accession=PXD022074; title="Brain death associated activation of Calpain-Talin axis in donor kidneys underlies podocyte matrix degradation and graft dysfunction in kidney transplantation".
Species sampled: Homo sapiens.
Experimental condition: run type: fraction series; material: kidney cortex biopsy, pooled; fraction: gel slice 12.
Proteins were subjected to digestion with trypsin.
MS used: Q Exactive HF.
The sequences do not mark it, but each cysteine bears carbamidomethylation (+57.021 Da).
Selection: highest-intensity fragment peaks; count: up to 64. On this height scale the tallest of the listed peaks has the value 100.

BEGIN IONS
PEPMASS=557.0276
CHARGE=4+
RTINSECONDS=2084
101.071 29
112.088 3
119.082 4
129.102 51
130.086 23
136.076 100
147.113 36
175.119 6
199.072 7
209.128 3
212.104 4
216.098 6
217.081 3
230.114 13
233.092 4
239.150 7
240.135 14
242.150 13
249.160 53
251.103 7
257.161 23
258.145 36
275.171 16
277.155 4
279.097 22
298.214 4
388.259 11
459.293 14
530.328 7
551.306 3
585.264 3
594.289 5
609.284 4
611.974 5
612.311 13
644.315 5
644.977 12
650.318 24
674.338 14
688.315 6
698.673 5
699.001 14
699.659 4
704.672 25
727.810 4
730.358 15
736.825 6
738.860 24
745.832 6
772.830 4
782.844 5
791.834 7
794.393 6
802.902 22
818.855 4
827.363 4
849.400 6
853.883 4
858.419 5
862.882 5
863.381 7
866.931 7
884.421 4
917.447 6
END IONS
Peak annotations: 101.071 (imm(Q)) | 112.088 (imm(R-NH3)) | 129.102 (y1-H2O) | 130.086 (y1-NH3) | 136.076 (imm(Y)) | 147.113 (y1) | 199.072 (DT-H2O internal) | 212.104 (TQ-H2O internal) | 216.098 (SQ internal) | 217.081 (DT internal) | 230.114 (TQ internal) | 242.150 (LQ internal) | 249.160 (a2) | 251.103 (YD-CO internal) | 257.161 (y2-H2O) | 258.145 (y2-NH3) | 275.171 (y2) | 277.155 (b2) | 279.097 (YD internal) | 388.259 (y3) | 459.293 (y4) | 530.328 (y5) | 551.306 (y10 2+) | 611.974 (y16 3+) | 650.318 (y17 3+) | 674.338 (y12 2+) | 704.672 (y18 3+) | 738.860 (y13 2+) | 794.393 (y14-NH3 2+) | 802.902 (y14 2+) | 858.419 (y15-NH3 2+) | 866.931 (y15 2+)
Suggested sequence: IYDTQKEMDREASQAALQK (high)
Elemental formula: C93H153N27O34S
Bonds covered: 13 of 18
Protein match: Cocaine esterase (CES2, O00748)
Residues: 356-374
Neutral mass: 2224.081 Da
Stretches of unproven order: M8-D9, R10-Q14